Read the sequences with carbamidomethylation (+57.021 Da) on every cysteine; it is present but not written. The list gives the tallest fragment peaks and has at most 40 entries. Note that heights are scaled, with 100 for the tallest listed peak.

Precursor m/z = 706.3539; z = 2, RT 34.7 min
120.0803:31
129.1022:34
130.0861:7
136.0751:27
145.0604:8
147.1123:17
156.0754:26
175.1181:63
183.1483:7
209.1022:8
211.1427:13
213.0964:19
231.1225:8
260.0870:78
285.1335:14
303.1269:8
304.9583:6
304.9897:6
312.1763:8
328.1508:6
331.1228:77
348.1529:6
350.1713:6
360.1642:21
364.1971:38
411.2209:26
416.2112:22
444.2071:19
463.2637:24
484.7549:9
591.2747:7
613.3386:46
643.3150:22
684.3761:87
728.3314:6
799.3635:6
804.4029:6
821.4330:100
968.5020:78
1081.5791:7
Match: SGN(+0.98)ALFHASTLHR (confidence 0.98)
Theoretical neutral mass: 1410.7004 Da; Mass error: -5.1 ppm; Intensity explained: 71%; Cleavages seen: 9 of 12; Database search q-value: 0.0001; Protein's organism: Mus musculus; Observed mass: 1410.693 Da
Assignments: 120.08 imm F, 145.06 b2+, 175.12 y1+, 209.10 int. HA, 260.09 b3+, 285.13 int. FH, 303.13 a4+, 312.18 y2+, 331.12 b4+, 411.22 y7++, 416.21 a5+, 444.21 b5+, 484.75 y8++, 591.27 b6+, 613.34 y5+, 684.38 y6+, 728.33 b7+, 799.36 b8+, 804.40 y7-NH3+, 821.43 y7+, 968.50 y8+, 1081.58 y9+

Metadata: Sample species: Mus musculus. Sample details: material: male germ cells; fraction: fraction 3. Proteolytic enzyme: trypsin. Precursors were fragmented using HCD; instrument: Q Exactive HF.